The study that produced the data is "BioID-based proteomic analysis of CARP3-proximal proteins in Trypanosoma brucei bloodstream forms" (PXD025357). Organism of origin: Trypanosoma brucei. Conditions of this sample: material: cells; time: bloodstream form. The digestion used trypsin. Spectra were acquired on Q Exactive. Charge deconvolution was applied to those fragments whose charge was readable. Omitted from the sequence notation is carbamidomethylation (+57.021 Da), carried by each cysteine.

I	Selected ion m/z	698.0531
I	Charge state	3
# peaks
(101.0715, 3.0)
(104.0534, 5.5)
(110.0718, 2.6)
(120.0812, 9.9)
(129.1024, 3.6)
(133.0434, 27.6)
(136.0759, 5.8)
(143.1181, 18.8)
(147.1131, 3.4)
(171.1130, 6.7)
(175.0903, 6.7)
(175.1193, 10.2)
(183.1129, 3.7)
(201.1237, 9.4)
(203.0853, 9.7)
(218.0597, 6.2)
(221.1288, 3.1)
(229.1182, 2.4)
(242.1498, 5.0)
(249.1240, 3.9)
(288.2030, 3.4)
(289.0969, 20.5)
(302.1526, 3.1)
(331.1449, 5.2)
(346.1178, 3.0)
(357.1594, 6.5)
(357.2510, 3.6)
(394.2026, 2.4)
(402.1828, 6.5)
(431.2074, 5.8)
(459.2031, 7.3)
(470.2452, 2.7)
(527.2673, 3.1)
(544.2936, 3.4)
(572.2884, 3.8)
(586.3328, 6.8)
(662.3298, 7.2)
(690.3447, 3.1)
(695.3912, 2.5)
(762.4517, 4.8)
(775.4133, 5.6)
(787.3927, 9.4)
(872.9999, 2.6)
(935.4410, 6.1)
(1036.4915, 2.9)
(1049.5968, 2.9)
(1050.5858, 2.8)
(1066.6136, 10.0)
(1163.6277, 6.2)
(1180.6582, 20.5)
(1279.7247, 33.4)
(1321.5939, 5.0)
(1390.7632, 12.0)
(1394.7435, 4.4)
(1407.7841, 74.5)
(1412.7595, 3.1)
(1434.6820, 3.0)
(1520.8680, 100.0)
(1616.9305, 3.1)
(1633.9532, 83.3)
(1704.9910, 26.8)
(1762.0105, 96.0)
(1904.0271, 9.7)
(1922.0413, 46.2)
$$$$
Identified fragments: y1 +R at 175.12, y5 at 586.33, y9 at 1066.61, y10 +N at 1180.66, y11 +V at 1279.72, y12 +Q at 1407.78, y13 +L at 1520.87, y14 +L at 1633.95, y15 +A at 1704.99, y16 +G at 1762.01, y17 +C at 1922.04, b2 +GL at 171.11, b3 +C at 331.14, b5 +GA at 459.20, b6 +L at 572.29, y9-NH3 at 1049.60, y10-NH3 at 1163.63, y12-NH3 at 1390.76, y12-H2O²⁺ at 695.39, y14-NH3 at 1616.93, y16-NH3²⁺ at 873.00, y17-H2O at 1904.03, a2 at 143.12, a5 at 431.21, a6 at 544.29, int(SI-H2O) at 183.11, int(SI) at 201.12, int(CG) at 218.06, int(LQ) at 242.15, int(CGA) at 289.10, int(LCGA) at 402.18, Q immonium at 101.07, C(cam) immonium at 133.04
Shortlist: {"GLCGALLQVNPVQRPSINR": 0.99}
PTMs: only the fixed ones | Chemical formula: C89H154N30O26S | Mass error: +0.2 ppm | Backbone bonds with an ion: 11 of 18 | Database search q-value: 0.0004 | Source protein: non-specific serine/threonine protein kinase (Tb03.3K10.210, Q57V67) | Residues: 253-271 | Observed mass: 2091.137 Da